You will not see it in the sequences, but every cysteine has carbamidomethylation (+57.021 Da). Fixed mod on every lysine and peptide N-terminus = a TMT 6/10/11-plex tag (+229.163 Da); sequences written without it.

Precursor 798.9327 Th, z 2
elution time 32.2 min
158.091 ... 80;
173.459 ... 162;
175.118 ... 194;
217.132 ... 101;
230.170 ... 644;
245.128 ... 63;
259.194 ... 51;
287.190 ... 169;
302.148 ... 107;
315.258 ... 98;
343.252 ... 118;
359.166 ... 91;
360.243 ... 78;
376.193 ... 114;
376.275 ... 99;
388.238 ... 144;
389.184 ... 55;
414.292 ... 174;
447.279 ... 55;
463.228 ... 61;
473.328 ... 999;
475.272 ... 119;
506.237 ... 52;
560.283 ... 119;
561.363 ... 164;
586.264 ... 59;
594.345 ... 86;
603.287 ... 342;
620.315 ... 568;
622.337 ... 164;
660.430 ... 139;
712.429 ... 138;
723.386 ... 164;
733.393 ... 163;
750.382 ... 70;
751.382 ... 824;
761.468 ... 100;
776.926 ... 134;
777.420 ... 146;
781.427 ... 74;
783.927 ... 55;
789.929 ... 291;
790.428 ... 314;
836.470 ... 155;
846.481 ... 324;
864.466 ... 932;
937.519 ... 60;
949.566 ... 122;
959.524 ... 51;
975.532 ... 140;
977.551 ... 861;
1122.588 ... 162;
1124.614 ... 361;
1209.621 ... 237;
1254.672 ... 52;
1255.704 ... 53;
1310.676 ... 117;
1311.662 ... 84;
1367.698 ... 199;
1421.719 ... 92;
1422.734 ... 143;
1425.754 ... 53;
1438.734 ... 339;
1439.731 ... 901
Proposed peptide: GTSFELLPFGSGR (99%)
Formula: C70[13C]4H114N17[15N]O21; Theoretical neutral mass: 1595.8510 Da; Order not fixed by the main ion series: P8-F9, G10-G12
Peak assignments:
158.091 ... 80 (y1-NH3);
173.459 ... 162 (unknown);
175.118 ... 194 (y1);
217.132 ... 101 (internal PF-CO);
230.170 ... 644 (intact tag);
245.128 ... 63 (internal PF);
259.194 ... 51 (a1);
287.190 ... 169 (b1);
302.148 ... 107 (y3-NH3);
315.258 ... 98 (unknown);
343.252 ... 118 (unknown);
359.166 ... 91 (y4-NH3);
360.243 ... 78 (a2);
376.193 ... 114 (y4);
376.275 ... 99 (unknown);
388.238 ... 144 (b2);
389.184 ... 55 (internal PFGS);
414.292 ... 174 (unknown);
447.279 ... 55 (a3);
463.228 ... 61 (unknown);
473.328 ... 999 (unknown);
475.272 ... 119 (b3);
506.237 ... 52 (y5-NH3);
560.283 ... 119 (unknown);
561.363 ... 164 (unknown);
586.264 ... 59 (unknown);
594.345 ... 86 (a4);
603.287 ... 342 (y6-NH3);
620.315 ... 568 (y6);
622.337 ... 164 (b4);
660.430 ... 139 (unknown);
712.429 ... 138 (unknown);
723.386 ... 164 (a5);
733.393 ... 163 (y7);
750.382 ... 70 (unknown);
751.382 ... 824 (b5);
761.468 ... 100 (unknown);
776.926 ... 134 (unknown);
777.420 ... 146 (unknown);
781.427 ... 74 (unknown);
783.927 ... 55 (unknown);
789.929 ... 291 (p-H2O++);
790.428 ... 314 (p-NH3++);
836.470 ... 155 (a6);
846.481 ... 324 (y8);
864.466 ... 932 (b6);
937.519 ... 60 (unknown);
949.566 ... 122 (unknown);
959.524 ... 51 (b7-H2O);
975.532 ... 140 (y9);
977.551 ... 861 (b7);
1122.588 ... 162 (y10);
1124.614 ... 361 (unknown);
1209.621 ... 237 (y11);
1254.672 ... 52 (unknown);
1255.704 ... 53 (unknown);
1310.676 ... 117 (y12);
1311.662 ... 84 (unknown);
1367.698 ... 199 (unknown);
1421.719 ... 92 (unknown);
1422.734 ... 143 (b12);
1425.754 ... 53 (unknown);
1438.734 ... 339 (unknown);
1439.731 ... 901 (unknown)

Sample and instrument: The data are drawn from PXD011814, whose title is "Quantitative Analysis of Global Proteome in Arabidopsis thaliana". Sample from Arabidopsis thaliana. The sample: material: seedling. The peptides result from digestion with trypsin. The spectra come from Q Exactive, and fragmentation was by HCD.